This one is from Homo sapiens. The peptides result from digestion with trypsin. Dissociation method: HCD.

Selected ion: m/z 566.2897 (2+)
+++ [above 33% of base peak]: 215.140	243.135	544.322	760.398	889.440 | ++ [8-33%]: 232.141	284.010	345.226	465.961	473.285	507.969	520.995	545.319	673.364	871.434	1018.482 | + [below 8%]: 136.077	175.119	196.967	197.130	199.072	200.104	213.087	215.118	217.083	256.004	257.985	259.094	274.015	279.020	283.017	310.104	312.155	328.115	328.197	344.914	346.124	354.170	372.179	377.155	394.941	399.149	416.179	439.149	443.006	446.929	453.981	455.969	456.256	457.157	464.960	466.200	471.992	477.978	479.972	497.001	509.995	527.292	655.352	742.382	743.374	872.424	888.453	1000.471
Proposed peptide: LEQ[Deamidated]SEAQLGR
Confidence in the match: 99%
Mods: deamidation on Q3
Formula: C46H78N14O19
Calculated mass: 1130.5568 Da
Bonds covered: 9 of 9
From protein: COP9 signalosome complex subunit 5 (COPS5, Q92905)
Position in protein: 273-282
Observed mass: 1130.565 Da
Order not shown by the fragments: none
Matched peaks:
- 175.12: y1
- 199.07: internal Q[Deamidated]S-H2O
- 200.10: internal AQ
- 215.14: a2
- 217.08: internal Q[Deamidated]S
- 232.14: y2
- 243.14: b2
- 259.09: internal EQ[Deamidated]
- 328.12: internal EQ[Deamidated]S-H2O
- 328.20: y3-NH3
- 345.23: y3
- 346.12: internal EQ[Deamidated]S
- 354.17: b3-H2O
- 372.18: b3
- 416.18: internal SEAQ
- 456.26: y4-NH3
- 473.29: y4
- 527.29: y5-NH3
- 544.32: y5
- 655.35: y6-H2O
- 673.36: y6
- 742.38: y7-H2O
- 743.37: y7-NH3
- 760.40: y7
- 871.43: y8-H2O
- 889.44: y8
- 1000.47: y9-H2O
- 1018.48: y9